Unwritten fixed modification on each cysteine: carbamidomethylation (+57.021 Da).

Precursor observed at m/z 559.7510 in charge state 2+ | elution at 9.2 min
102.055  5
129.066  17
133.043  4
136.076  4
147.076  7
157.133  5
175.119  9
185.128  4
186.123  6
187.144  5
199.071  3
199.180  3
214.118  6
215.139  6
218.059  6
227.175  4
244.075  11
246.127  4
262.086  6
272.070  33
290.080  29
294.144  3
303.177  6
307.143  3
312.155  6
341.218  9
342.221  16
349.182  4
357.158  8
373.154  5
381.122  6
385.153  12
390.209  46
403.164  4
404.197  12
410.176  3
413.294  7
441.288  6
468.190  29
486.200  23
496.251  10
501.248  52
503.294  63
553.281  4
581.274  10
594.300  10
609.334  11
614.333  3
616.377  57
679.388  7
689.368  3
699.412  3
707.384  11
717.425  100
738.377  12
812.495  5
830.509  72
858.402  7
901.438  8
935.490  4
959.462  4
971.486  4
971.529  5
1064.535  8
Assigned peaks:
738.377 y(6)
609.334 y(5)
496.251 y(4)
175.119 y(1)
901.438 y(7)
381.122 b(3)
218.059 b(2)
102.055 immonium E
349.182 y(3)
136.076 immonium Y
133.043 a(1)
First choice: CGYELFSSR (confidence 0.90)
PTMs: only the fixed ones; Monoisotopic mass: 1117.4862 Da; Error: +1.1 ppm; Share of listed intensity explained: 9%; Bonds covered: 6 of 8; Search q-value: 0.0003; Residues the ladder does not order: C1-G2

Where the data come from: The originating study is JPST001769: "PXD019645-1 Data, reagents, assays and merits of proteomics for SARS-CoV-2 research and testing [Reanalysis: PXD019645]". The protease used was trypsin. The instrument in this experiment was Orbitrap Fusion Lumos.